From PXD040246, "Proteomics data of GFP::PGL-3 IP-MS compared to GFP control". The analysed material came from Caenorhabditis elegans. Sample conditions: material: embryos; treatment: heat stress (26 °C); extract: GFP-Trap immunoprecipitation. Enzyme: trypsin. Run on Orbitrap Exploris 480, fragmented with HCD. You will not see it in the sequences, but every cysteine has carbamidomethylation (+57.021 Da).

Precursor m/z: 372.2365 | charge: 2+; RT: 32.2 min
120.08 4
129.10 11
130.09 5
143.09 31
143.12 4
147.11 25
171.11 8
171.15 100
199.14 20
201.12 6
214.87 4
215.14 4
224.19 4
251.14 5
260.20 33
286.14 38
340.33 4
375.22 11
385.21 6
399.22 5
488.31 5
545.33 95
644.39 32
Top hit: VVGLDLK [very strong]
Mods: none
Formula: C34H62N8O10
Monoisotopic mass: 742.4589 Da
Bond coverage: 5 of 6
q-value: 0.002
Species: Caenorhabditis elegans
Ions assigned: a2 at 171.15; y5 at 545.33; int(GLD) at 286.14; y2 at 260.20; y6 at 644.39; y1 at 147.11; b2 at 199.14; y3 at 375.22; y1-H2O at 129.10; int(GL) at 171.11; int(VGLD) at 385.21; int(GLDL) at 399.22; y1-NH3 at 130.09; int(GL-CO) at 143.12